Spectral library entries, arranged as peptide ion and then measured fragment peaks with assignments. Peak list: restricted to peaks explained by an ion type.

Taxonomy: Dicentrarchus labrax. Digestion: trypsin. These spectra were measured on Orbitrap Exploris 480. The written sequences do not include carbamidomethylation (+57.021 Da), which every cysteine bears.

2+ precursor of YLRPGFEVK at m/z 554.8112
(863.4417 100) <b7>
(129.1023 64) <y1-H2O>
(147.1129 58) <y1>
(136.0757 58) <immonium Y>
(130.0863 39) <y1-NH3>
(246.1814 36) <y2>
(835.4462 25) <a7>
(962.5099 20) <b8>
(120.0808 18) <immonium F>
(934.5169 17) <a8>
(734.3981 16) <b6>
(433.2559 10) <b3>
(249.1597 10) <a2>
(676.3680 9) <y6>
(432.2244 7) <b7++>
(228.1731 6) <y2-H2O>
(706.3998 5) <a6>
(431.1923 4) <internal-PGFE>
(832.4718 4) <y7>
(815.4415 4) <y7-NH3>
(545.8026 3) <prec-H2O++>
(277.1572 3) <b2>
(130.1074 3) <y1-H2O M+1>
Confidence: secure

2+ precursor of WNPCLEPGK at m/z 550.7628
(159.0917 100) <immonium W>
(800.3972 91) <y7>
(284.1029 74) <b2-NH3>
(301.1876 63) <y3>
(500.2180 49) <internal-PCLE>
(400.7023 40) <y7++>
(129.1022 26) <y1-H2O>
(258.0903 19) <internal-PC>
(301.1307 19) <b2>
(371.1724 15) <internal-PCL>
(703.3428 14) <y6>
(147.1132 13) <y1>
(412.2202 10) <y4-H2O>
(204.1342 9) <y2>
(543.3174 8) <y5>
(914.4370 8) <y8>
(230.0956 7) <internal-PC-CO>
(130.0856 7) <y1-NH3>
(430.2320 6) <y4>
(403.1646 4) <internal-CLE>
(283.1773 4) <y3-H2O>
(186.1236 3) <y2-H2O>
(155.0820 3) <internal-PG>
(541.1855 3) <b4-NH3>
(654.2939 3) <internal-PCLEPG>
Confidence: secure